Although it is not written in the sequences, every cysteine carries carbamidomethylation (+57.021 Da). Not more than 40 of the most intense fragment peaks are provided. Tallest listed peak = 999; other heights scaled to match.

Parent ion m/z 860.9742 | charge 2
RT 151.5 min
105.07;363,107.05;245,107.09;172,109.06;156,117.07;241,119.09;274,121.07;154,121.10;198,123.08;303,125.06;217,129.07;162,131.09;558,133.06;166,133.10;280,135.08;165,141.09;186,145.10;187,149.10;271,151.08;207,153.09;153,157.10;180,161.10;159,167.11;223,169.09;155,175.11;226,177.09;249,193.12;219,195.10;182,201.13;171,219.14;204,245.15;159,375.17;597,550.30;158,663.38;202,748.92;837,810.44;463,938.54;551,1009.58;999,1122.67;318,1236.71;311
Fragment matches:
m/z 550.30: y4
m/z 663.38: y5
m/z 810.44: y6
m/z 938.54: y7
m/z 1009.58: y8
m/z 1122.67: y9
m/z 1236.71: y10
m/z 748.92: y12²⁺
m/z 375.17: internal PYN
Best candidate: [Gln->pyro-Glu]-QIPYNIAKFLVFER
Reliability: 99%
Theoretical neutral mass: 1719.9348 Da
Bond coverage: 8 of 13
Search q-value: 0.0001
Stretches of unproven order: Q1-I2, P3-Y4, V11-R14

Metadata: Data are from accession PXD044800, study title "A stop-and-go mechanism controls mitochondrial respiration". Sample organism: Saccharomyces cerevisiae. Sample details: material: mitochondria. The proteins were cleaved with trypsin. Which instrument? Orbitrap Exploris 480.